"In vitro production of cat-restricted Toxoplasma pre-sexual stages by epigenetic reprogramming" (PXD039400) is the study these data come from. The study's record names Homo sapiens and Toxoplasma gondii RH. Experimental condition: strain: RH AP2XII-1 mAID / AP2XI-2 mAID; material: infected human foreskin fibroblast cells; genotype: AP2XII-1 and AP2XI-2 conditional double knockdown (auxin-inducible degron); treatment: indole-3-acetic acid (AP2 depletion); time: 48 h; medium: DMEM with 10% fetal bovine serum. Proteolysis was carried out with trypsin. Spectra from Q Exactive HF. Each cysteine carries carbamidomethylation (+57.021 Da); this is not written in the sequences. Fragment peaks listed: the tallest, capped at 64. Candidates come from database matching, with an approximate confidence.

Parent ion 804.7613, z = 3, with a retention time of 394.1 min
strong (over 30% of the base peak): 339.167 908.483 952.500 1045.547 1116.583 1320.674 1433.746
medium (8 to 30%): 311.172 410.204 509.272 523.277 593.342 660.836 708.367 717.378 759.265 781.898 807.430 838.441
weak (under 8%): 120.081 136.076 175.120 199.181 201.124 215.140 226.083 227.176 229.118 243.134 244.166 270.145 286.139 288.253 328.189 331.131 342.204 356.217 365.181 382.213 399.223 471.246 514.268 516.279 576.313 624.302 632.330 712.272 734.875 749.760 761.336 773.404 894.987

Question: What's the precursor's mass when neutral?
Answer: Evaluating 3 × (m/z − 1.00728) gives 2411.262 Da.

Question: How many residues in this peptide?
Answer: It has 22 residues.

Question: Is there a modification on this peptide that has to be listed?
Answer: Yes, the peptide carries cyclisation to pyroglutamate on the N-terminus.

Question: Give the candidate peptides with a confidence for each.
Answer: [Gln->pyro-Glu]-QNLAVDLLELGFAHTVDFSLAR (confidence 99%)

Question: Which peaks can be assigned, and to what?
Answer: 175.120 [y1+] | 593.342 [y5+] | 708.367 [y6+] | 807.430 [y7+] | 908.483 [y8+] | 1045.547 [y9+] | 523.277 [y9++] | 1116.583 [y10+] | 632.330 [y11++] | 1320.674 [y12+] | 660.836 [y12++] | 1433.746 [y13+] | 717.378 [y13++] | 781.898 [y14++] | 838.441 [y15++] | 894.987 [y16++] | 952.500 [y17++] | 226.083 [b2+] | 339.167 [b3+] | 410.204 [b4+] | 509.272 [b5+] | 624.302 [b6+] | 576.313 [y5-NH3+] | 514.268 [y9-H2O++] | 311.172 [a3+] | 199.181 [LL-CO internal] | 201.124 [TV internal] | 215.140 [LE-CO internal] | 227.176 [LL internal] | 229.118 [DL internal] | 243.134 [LE internal] | 286.139 [AVD internal] | 328.189 [VDL internal] | 342.204 [DLL internal] | 356.217 [LLE internal] | 399.223 [LAVD internal] | 471.246 [DLLE internal] | 120.081 [immonium F]

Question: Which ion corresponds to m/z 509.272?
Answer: The signal at m/z 509.272 corresponds to b5+, namely the first 5 residues (QNLAV), charge 1+.

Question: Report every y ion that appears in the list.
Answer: y1, y5, y6, y7, y8, y9, y10, y11, y12, y13, y14, y15, y16 and y17.